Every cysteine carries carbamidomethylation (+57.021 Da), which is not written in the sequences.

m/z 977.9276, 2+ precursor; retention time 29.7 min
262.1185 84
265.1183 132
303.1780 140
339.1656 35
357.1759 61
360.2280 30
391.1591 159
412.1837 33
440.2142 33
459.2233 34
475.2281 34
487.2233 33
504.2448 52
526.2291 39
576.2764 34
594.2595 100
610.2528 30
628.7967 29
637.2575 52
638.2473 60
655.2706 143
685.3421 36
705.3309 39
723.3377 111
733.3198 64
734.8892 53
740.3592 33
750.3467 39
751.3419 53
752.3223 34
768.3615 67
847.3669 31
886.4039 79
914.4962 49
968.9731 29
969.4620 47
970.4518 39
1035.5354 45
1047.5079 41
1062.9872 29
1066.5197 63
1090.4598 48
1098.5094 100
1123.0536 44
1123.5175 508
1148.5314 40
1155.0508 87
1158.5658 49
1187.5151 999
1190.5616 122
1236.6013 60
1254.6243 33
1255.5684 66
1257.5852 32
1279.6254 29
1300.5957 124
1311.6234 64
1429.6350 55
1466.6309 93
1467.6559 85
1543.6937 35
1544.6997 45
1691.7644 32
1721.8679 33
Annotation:
mz,ion
303.1780,y3
475.2281,y5
576.2764,y6
723.3377,y7
886.4039,y8
1090.4598,y10
1187.5151,y11
594.2595,y11++
1300.5957,y12
1429.6350,y13
1543.6937,y14
265.1183,b2
412.1837,b3
526.2291,b4
655.2706,b5
768.3615,b6
705.3309,y7-H2O
1123.5175,y11-CH4SO
1236.6013,y12-CH4SO
637.2575,b5-H2O
638.2473,b5-NH3
750.3467,b6-H2O
740.3592,a6
262.1185,internal FN
339.1656,internal NEL-H2O
357.1759,internal NEL
391.1591,internal FNE
504.2448,internal FNEL
1544.6997,y14 isotope
Call: TYFNELPGM(+15.99)YFTGDGAR (0.90)
Explained intensity: 67% | Bond coverage: 11 of 16 | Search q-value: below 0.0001 | Source protein: Acetyl-coenzyme A synthetase (acsA, Q1D984) | Location: 500-516 | Precursor neutral mass: 1953.841 Da | Order not shown by the fragments: T1-Y2, G8-M9, G13-D14, G15-R17

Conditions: The sample analysed here came from Myxococcus xanthus DK 1622. Protease for the digest: trypsin. The instrument in this experiment was Orbitrap Exploris 480; ions were fragmented by HCD.